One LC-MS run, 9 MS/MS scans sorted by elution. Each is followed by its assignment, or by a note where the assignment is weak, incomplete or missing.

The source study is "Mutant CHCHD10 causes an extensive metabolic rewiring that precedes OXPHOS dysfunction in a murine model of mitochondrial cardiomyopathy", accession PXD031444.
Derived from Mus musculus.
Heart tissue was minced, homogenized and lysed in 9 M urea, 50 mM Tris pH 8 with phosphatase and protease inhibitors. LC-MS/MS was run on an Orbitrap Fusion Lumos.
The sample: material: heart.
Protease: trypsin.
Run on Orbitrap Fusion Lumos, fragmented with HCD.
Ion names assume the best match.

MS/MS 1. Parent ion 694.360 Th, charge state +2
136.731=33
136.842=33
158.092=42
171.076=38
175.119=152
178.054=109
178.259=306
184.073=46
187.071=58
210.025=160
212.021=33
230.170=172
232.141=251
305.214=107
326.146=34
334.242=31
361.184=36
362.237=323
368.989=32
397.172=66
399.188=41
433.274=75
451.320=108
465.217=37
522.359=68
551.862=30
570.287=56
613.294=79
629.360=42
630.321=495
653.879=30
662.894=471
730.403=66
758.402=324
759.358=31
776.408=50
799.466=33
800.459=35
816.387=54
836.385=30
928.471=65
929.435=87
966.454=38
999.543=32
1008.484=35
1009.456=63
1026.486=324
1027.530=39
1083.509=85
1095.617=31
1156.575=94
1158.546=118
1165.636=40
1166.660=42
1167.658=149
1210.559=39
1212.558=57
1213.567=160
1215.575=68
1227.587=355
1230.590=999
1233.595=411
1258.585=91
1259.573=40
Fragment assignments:
175.119 y1+
232.141 y2+
361.184 y3+
630.321 y6+
759.358 y7+
816.387 y8+
929.435 y9+
465.217 y9++
1026.486 y10+
362.237 b1+
629.360 b4+
758.402 b5+
928.471 b7+
1156.575 b9+
158.092 y1-NH3+
613.294 y6-NH3+
1008.484 y10-H2O+
1009.456 y10-NH3+
334.242 a1+
730.403 a5+
397.172 internal PP[Oxidation]GE
399.188 internal EP[Oxidation]GV
305.214 intact tag
Proposed peptide: [TMTpro]-GPP[Oxidation]GEP[Oxidation]GVEGR (75%); something else (25%)

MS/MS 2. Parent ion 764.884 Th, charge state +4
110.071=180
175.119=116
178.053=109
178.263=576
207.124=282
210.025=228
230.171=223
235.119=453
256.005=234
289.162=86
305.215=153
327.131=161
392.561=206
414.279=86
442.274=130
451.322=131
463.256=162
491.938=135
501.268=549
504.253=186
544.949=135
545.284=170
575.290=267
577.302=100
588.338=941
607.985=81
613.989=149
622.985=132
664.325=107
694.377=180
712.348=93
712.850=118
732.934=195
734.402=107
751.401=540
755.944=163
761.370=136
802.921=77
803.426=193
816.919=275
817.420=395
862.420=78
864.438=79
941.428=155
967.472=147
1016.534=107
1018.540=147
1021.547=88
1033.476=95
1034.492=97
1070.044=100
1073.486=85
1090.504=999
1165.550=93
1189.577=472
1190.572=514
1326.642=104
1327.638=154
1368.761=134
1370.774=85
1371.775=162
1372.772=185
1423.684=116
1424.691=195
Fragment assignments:
175.119 y1+
289.162 y3+
504.253 y6+
575.290 y7+
761.370 y8+
862.420 y9+
1033.476 y11+
1090.504 y12+
1189.577 y13+
1326.642 y14+
1423.684 y15+
712.348 y15++
442.274 b1+
588.338 b5++
392.561 b5+++
694.377 b7++
463.256 b7+++
751.401 b8++
501.268 b8+++
816.919 b9++
544.949 b9+++
577.302 b10+++
622.985 b11+++
1073.486 y12-NH3+
414.279 a1+
207.124 internal PH-CO
235.119 internal PH
327.131 internal PDN
734.402 internal GK[TMTpro]ED
110.071 imm(H)
305.215 intact tag
545.284 b9+++ 13C
712.850 y15++ 13C
817.420 b9++ 13C
1190.572 y13+ 13C
1327.638 y14+ 13C
1424.691 y15+ 13C
Proposed peptide: [TMTpro]-HGK[TMTpro]EDPDNMPHVGGNTWAGGTGGR at M+1 (99%)
Matched intensity: 69%

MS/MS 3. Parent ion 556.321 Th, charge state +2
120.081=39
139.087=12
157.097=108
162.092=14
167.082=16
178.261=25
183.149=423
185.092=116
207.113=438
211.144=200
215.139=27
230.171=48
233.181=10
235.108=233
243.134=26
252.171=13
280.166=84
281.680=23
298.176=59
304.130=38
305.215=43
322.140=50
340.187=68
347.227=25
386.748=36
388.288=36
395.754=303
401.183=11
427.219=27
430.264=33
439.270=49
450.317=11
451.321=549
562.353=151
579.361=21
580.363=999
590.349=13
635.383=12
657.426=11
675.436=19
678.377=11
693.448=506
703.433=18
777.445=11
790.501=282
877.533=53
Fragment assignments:
451.321 y1+
580.363 y2+
693.448 y3+
790.501 y4+
395.754 y4++
877.533 y5+
439.270 y5++
235.108 b2+
322.140 b3+
562.353 y2-H2O+
675.436 y3-H2O+
386.748 y4-H2O++
430.264 y5-H2O++
304.130 b3-H2O+
401.183 b4-H2O+
207.113 a2+
157.097 internal SP-CO
167.082 internal SP-H2O
183.149 internal PL-CO
185.092 internal SP
211.144 internal PL
215.139 internal LE-CO
243.134 internal LE
280.166 internal SPL-H2O
298.176 internal SPL
340.187 internal PLE
427.219 internal SPLE
120.081 imm(F)
305.215 intact tag
Proposed peptide: SFSPLEK[TMTpro] (98%)
Matched intensity: 94%

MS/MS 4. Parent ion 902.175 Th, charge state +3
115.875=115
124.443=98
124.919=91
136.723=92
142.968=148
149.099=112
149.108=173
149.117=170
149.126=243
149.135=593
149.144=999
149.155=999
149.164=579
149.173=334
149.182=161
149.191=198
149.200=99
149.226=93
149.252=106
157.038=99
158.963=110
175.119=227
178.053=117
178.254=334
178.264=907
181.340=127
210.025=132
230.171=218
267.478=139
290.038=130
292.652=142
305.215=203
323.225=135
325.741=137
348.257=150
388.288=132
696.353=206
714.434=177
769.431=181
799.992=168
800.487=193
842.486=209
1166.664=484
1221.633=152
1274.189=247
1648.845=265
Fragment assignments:
175.119 y1+
714.434 y6+
842.486 y7+
1166.664 y10+
799.992 y11++
769.431 b9++
305.215 intact tag
800.487 y11++ 13C
Proposed peptide: [TMTpro]-DGNGQITDK[TMTpro]PVQQAQVQIR at M+1 (80%); something else (20%)

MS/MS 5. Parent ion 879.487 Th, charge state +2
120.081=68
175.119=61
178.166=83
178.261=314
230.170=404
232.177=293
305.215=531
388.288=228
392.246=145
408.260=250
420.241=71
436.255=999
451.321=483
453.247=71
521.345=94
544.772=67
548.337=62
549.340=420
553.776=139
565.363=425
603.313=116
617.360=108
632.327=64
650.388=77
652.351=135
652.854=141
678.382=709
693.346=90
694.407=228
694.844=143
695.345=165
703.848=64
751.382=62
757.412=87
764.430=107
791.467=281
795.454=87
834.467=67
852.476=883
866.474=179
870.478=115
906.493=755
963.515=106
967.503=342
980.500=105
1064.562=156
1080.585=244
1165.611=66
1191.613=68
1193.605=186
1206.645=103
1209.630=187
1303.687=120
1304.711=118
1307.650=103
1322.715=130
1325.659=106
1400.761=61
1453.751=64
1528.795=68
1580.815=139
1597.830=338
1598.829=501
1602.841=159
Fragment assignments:
451.321 y1+
565.363 y2+
694.407 y3+
795.454 y4+
852.476 y5+
967.503 y6+
1080.585 y7+
1209.630 y8+
1322.715 y9+
436.255 b1+
549.340 b2+
678.382 b3+
791.467 b4+
906.493 b5+
963.515 b6+
1064.562 b7+
1193.605 b8+
1307.650 b9+
548.337 y2-NH3+
834.467 y5-H2O+
1191.613 y8-H2O+
1304.711 y9-H2O+
652.854 y9-H2O++
408.260 a1+
521.345 a2+
650.388 a3+
1165.611 a8+
870.478 precursor-H2O++
305.215 intact tag
Proposed peptide: [TMTpro]-MIELDGTENK[TMTpro] (70%); [TMTpro]-MLELDGTENK[TMTpro] (30%)

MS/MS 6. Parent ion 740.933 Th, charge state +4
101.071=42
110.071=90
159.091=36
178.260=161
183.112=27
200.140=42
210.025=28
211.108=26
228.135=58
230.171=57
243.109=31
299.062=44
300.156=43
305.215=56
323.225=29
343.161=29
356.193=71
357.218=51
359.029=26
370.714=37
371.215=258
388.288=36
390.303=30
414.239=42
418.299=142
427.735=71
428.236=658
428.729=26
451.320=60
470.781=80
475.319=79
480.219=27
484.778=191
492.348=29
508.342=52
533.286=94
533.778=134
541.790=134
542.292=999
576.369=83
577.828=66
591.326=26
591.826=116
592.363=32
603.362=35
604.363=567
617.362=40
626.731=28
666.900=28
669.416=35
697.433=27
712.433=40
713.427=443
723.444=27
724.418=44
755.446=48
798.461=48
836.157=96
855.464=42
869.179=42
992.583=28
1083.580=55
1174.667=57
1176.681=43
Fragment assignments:
992.583 y6+
617.362 y8++
666.900 y9++
723.444 y10++
626.731 y11+++
669.416 y12+++
712.433 y13+++
755.446 y14+++
798.461 y15+++
836.157 y16+++
869.179 y17+++
228.135 b2+
356.193 b3+
211.108 b2-NH3+
200.140 a2+
101.071 imm(Q)
305.215 intact tag
Proposed peptide: LNQVLEEEQK[TMTpro]LVQLGQAEK[TMTpro]R (90%)
Matched intensity: 12%

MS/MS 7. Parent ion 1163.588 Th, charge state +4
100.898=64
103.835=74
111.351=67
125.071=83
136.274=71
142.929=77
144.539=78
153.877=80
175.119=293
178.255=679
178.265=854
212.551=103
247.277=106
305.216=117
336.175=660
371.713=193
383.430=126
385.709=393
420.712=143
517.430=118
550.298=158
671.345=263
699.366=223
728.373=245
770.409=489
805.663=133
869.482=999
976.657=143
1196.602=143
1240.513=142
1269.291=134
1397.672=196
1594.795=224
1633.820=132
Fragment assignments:
175.119 y1+
550.298 y4+
1196.602 y9+
1397.672 y11+
671.345 b3+
336.175 b3++
770.409 b4+
385.709 b4++
869.482 b5+
699.366 b10++
305.216 intact tag
Proposed peptide: [TMTpro]-HNDVVPTMAQGVLEYK[TMTpro]DTYGDDPVSNQNIQYFLDR at M+1 (45%); [TMTpro]-HNDVVPTMAQGVLEYK[TMTpro]DTYGDDPVSN[Deamidated]QNIQYFLDR (10%); something else (45%)

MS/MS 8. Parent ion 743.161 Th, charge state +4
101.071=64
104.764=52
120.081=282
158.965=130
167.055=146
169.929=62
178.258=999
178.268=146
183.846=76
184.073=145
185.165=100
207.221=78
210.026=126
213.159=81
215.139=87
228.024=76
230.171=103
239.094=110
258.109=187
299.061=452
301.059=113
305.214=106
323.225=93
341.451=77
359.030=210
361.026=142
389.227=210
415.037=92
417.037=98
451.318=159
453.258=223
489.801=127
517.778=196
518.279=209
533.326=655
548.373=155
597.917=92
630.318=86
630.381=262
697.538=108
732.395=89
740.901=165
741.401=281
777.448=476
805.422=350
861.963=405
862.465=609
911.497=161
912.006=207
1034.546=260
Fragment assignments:
451.318 y1+
489.801 y5++
740.901 y10++
805.422 y11++
861.963 y12++
911.497 y13++
533.326 b2+
630.381 b3+
777.448 b4+
1034.546 b6+
101.071 imm(Q)
120.081 imm(F)
305.214 intact tag
741.401 y10++ 13C
862.465 y12++ 13C
912.006 y13++ 13C
Proposed peptide: [TMTpro]-LDPFQELVLESNSVDELREK[TMTpro] at M+1 (99%)
Matched intensity: 46%

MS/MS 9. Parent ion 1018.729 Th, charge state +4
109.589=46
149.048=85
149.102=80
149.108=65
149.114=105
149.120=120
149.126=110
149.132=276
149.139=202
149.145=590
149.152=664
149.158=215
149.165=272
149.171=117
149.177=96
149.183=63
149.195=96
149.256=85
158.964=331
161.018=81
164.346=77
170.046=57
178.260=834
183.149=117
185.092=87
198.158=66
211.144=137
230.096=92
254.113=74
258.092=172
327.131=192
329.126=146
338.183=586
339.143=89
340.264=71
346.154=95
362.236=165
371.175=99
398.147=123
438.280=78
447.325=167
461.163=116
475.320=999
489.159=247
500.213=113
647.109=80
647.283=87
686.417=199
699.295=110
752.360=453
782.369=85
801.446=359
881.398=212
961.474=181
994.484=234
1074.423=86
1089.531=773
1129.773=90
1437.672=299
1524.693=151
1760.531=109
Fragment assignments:
338.183 y2+
752.360 y6+
881.398 y7+
994.484 y8+
1437.672 y12+
1524.693 y13+
362.236 b1+
475.320 b2+
686.417 b4+
801.446 b5+
961.474 b6+
1089.531 b7+
447.325 a2+
327.131 internal PND
329.126 internal PC[Carbamidomethyl]A
371.175 internal C[Carbamidomethyl]PL
489.159 internal PC[Carbamidomethyl]AC[Carbamidomethyl]
647.283 internal PSNNFS
699.295 internal PC[Carbamidomethyl]AC[Carbamidomethyl]PL
Proposed peptide: [TMTpro]-GLPNDC[Carbamidomethyl]QPC[Carbamidomethyl]AC[Carbamidomethyl]PLISPSNNFSPSC[Carbamidomethyl]VLEGLEDYR at M+1 (85%); something else (15%)
Matched intensity: 46%